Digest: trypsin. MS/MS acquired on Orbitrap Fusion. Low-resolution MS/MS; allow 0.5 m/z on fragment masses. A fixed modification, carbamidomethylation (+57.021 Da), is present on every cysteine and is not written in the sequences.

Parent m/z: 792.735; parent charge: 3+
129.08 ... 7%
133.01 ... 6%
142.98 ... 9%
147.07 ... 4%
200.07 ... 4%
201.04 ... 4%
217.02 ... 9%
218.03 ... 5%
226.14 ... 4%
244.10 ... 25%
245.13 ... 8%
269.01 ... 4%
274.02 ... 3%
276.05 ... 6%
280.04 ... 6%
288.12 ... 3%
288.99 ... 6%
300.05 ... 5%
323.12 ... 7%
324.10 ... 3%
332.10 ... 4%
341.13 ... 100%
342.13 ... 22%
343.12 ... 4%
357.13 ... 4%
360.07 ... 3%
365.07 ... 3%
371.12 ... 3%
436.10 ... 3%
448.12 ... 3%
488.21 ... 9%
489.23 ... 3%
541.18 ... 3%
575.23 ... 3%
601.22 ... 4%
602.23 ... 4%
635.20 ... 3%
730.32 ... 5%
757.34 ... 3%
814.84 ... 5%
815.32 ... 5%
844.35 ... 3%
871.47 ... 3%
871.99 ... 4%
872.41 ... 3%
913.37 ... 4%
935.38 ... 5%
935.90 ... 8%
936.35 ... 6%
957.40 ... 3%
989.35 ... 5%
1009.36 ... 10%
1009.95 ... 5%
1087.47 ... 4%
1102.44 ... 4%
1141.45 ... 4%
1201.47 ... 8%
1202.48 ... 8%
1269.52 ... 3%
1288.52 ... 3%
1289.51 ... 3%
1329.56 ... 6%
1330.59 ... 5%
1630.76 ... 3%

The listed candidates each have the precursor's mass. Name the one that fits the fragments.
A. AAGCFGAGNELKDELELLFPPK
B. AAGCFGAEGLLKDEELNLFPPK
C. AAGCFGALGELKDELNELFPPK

C fits best. Matched b and y ions stand at 13 for A, 16 for B and 19 for C.

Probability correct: 99%
Fragment ions: y3 = 341.13, y2 = 244.10, b19-H2O 2+ or y18 2+ = 1009.36, y4 = 488.21, b2 = 142.98, y10 = 1201.47, y10 13C = 1202.48, y1-H2O = 129.08, y3-H2O = 323.12, y11 = 1329.56, y17 2+ = 935.38, y6 = 730.32, y11 13C = 1330.59, a4 = 332.10, y2-H2O = 226.14, b3 = 200.07, y1 = 147.07, y4 13C = 489.23, b4 = 360.07, y8 = 957.40, b7 = 635.20, y15 2+ = 871.47, y7 = 844.35